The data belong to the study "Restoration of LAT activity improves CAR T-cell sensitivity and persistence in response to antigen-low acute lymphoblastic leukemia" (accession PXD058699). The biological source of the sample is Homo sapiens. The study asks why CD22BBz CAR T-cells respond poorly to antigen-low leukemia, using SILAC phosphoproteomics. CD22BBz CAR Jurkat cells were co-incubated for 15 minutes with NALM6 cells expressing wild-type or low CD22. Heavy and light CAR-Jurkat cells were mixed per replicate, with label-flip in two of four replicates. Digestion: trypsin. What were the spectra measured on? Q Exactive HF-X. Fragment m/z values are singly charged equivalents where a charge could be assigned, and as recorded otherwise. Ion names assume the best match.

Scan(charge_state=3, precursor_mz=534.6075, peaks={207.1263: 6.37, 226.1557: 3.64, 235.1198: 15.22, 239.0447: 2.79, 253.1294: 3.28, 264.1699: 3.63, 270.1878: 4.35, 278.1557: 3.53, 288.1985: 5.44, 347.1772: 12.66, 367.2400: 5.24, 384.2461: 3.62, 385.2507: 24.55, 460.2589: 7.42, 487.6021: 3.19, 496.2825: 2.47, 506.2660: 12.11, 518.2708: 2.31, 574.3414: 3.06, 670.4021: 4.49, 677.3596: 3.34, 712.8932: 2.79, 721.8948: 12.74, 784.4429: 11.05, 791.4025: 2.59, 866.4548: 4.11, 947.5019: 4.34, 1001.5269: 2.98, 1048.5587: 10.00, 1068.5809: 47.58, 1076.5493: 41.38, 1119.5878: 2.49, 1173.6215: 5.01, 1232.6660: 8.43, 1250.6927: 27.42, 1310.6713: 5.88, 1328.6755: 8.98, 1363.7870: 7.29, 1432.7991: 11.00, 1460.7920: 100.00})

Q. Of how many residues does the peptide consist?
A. Length: 13 residues.

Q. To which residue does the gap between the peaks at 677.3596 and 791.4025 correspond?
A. The observed gap, 114.0429, agrees with the residue mass of asparagine (N), 114.0429.

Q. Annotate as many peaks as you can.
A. 288.1985 -> y2+ | 385.2507 -> y3+ | 677.3596 -> y5+ | 791.4025 -> y6+ | 1001.5269 -> y8+ | 1250.6927 -> y10+ | 1363.7870 -> y11+ | 239.0447 -> b2+ | 270.1878 -> y2-H2O+ | 367.2400 -> y3-H2O+ | 496.2825 -> y4-H2O+ | 1232.6660 -> y10-H2O+ | 1432.7991 -> y12-H3PO4+ | 1119.5878 -> b10-H3PO4+

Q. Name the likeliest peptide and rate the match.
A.
#1 AS(ph)LSR(+6)PLNYEPHK(+4) | high, 95%

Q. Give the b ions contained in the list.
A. b2.

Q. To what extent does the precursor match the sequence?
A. Using the theoretical m/z of 534.6075, one obtains an error of -0.1 ppm.

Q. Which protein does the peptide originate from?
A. Nucleolar and spindle-associated protein 1 (NUSAP1, Q9BXS6), residues 362 to 374.